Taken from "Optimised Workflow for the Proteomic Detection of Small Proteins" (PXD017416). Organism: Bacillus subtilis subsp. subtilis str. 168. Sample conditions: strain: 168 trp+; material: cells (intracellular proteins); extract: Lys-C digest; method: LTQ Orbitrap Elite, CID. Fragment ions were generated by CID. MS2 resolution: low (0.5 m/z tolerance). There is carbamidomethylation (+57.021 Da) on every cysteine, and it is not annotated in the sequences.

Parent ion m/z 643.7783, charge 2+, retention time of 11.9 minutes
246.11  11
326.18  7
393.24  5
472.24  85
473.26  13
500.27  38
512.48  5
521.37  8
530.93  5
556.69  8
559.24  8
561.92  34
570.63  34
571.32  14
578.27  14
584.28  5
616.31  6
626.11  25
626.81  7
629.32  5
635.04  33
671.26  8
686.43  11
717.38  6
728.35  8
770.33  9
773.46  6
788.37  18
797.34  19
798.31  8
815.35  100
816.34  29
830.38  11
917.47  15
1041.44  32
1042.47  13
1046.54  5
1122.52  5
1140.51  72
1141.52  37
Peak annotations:
y2	246.11
y4	472.24
y5	559.24
y6	616.31
y7	717.38
b6	671.26
b7	728.35
b8	815.35
b10	1041.44
b10^2	521.37
b11	1140.51
y11-H2O^2	584.28
b8-H2O	797.34
b11-H2O	1122.52
precursor-H2O^2	635.04
y4 M+1	473.26
b8-H2O M+1	798.31
b8 M+1	816.34
b10 M+1	1042.47
b11 M+1	1141.52
Proposed peptide: THESDTGSPEVQ (confidence 99%)
Chemical formula: C51H79N15O24; Calculated mass: 1285.5422 Da; Bonds covered: 6 of 11; Protein match: Small ribosomal subunit protein uS15 (rpsO, P21473); Neutral mass: 1285.542 Da; Cleavage: one end was not made by the enzyme